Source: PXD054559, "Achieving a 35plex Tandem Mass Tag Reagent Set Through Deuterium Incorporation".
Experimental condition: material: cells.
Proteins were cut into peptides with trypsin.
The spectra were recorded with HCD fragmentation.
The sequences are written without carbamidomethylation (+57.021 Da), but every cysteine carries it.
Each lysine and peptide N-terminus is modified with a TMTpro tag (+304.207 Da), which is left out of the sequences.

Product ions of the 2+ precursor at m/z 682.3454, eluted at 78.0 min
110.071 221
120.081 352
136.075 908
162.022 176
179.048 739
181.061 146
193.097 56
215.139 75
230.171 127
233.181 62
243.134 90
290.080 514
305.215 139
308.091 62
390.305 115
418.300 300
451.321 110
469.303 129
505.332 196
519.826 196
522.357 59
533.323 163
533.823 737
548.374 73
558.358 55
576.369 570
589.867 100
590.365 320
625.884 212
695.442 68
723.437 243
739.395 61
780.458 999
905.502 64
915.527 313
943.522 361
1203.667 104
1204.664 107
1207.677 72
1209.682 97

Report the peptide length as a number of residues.
The peptide has 9 residues.

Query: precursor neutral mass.
1362.676 Da, which is the difference m/z − 1.00728 multiplied by 2.

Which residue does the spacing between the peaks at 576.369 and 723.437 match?
Difference 147.068, in line with phenylalanine (F) (residue mass 147.068).

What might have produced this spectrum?
ISAFGYLEC
How sure: confident

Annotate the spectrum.
120.08: F immonium, 136.08: Y immonium, 179.05: y1, 215.14: internal-LE-CO, 243.13: internal-LE, 290.08: y2-H2O, 305.22: whole tag, 308.09: y2, 390.31: a1, 418.30: b1, 505.33: b2, 548.37: a3, 558.36: b3-H2O, 576.37: b3, 695.44: a4, 723.44: b4, 780.46: b5, 915.53: a6, 943.52: b6

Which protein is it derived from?
Rho-related GTP-binding protein RhoC (RHOC, P08134), residues 151 to 159.

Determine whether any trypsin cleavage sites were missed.
Zero.

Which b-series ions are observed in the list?
b1, b2, b3, b4, b5 and b6.

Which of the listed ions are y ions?
y1 and y2.